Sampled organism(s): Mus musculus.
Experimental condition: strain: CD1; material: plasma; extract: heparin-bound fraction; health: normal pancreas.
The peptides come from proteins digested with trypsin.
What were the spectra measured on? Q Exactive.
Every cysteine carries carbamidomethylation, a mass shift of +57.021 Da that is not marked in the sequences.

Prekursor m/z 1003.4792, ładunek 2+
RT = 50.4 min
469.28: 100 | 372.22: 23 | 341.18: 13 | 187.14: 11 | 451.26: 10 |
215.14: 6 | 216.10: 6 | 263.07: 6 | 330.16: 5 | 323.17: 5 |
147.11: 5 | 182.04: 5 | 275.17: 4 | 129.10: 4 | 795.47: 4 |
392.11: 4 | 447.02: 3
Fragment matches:
147.11,y1 +K
275.17,y3 +GA
372.22,y4 +P
469.28,y5 +P
795.47,y8 +VNI
215.14,b2 +TL
330.16,b3 +D
129.10,y1-H2O
187.14,a2
216.10,internal NT
263.07,internal DM[Oxidation]
323.17,internal PPGA
392.11,internal DM[Oxidation]E
Possible peptides:
1) TLDM[Oxidation]ENFNTEVNIPPGAK (0.90)
PTMs: oxidation on M4; Elemental formula: C86H136N22O31S; Theoretical neutral mass: 2004.9463 Da; Mass error: -1.2 ppm; Backbone bonds with an ion: 7 of 17; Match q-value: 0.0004; Protein match: Inter-alpha-trypsin inhibitor heavy chain H2 (Itih2, Q61703); Species: Mus musculus; Measured neutral mass: 2004.944 Da; Residues whose order the peaks leave open: T1-L2, M4-E10, V11-I13, G16-A17